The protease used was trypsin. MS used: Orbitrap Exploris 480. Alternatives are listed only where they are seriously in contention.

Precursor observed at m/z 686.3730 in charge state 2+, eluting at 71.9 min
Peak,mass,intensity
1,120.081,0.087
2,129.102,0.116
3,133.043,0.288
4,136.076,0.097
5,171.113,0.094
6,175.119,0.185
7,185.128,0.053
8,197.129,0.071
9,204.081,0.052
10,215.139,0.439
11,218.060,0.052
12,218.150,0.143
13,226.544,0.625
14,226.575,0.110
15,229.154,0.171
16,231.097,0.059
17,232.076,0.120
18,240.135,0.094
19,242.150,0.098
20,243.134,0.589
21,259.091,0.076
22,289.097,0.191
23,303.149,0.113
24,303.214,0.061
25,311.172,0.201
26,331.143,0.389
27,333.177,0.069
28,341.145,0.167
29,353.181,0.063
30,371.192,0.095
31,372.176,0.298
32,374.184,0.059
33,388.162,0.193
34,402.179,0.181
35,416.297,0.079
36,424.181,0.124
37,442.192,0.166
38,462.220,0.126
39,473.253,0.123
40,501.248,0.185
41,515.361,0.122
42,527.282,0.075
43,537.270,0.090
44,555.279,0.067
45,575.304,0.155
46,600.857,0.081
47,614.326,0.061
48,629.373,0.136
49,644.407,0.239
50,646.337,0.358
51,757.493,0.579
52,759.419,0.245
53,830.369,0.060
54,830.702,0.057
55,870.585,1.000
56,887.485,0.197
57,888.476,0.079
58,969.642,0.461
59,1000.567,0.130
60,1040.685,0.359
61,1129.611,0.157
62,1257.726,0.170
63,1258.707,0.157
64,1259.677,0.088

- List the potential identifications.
  IEELQIALEDAK, 0.99

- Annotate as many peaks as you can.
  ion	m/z
y(1)-H2O+	129.10
a(2)+	215.14
y(2)+	218.15
b(2)+	243.13
y(3)+	333.18
ELQ-H2O internal	353.18
ELQ internal	371.19
b(3)+	372.18
y(4)+	462.22
y(5)+	575.30
y(6)+	646.34
y(7)+	759.42
y(8)+	887.49
y(9)+	1000.57
y(10)+	1129.61

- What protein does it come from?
  SLH domain-containing protein (CBS1_07150, A0AAE5XC89), residues 110 to 121.

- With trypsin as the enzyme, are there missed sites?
  No site was missed.

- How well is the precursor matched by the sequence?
  Error in ppm: +1.6 (calculated m/z 686.3719).

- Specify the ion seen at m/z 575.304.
  m/z 575.304, ion y(5)+, the last 5 residues (LEDAK), charge 1+.